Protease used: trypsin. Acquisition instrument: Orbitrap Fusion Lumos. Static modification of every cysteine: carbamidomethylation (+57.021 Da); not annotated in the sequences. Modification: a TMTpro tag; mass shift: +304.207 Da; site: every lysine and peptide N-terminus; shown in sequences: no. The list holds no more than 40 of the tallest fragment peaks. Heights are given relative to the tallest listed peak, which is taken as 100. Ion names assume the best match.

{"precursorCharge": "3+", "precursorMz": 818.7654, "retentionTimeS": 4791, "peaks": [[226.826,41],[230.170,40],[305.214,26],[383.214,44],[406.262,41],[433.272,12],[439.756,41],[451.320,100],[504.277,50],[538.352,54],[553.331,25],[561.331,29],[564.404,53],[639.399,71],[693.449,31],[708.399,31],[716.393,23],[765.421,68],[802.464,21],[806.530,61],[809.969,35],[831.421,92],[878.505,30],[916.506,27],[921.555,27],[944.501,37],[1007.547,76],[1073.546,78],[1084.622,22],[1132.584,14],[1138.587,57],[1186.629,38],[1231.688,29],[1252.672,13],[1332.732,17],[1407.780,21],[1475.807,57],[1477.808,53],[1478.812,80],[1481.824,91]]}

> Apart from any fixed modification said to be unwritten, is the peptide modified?
None to report.

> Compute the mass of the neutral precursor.
Multiplying (m/z − 1.00728) by 3 gives a neutral mass of 2453.274 Da.

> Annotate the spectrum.
305.214: intact tag; 433.272: b1; 451.320: y1; 538.352: y2; 561.331: b2; 639.399: y3; 708.399: b3; 765.421: b4; 802.464: y4; 878.505: b5; 916.506: y5; 1007.547: b6; 1132.584: y7; 1138.587: b7

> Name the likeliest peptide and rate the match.
1. QQFGLEMIASENYTSK (99%)
Likely also present: TFYDLELK (2+), giving 553.331: b2; 564.404: y2; 693.449: y3; 716.393: b3; 806.530: y4; 831.421: b4; 921.555: y5; 944.501: b5; 1073.546: b6; 1084.622: y6; 1186.629: b7; 1231.688: y7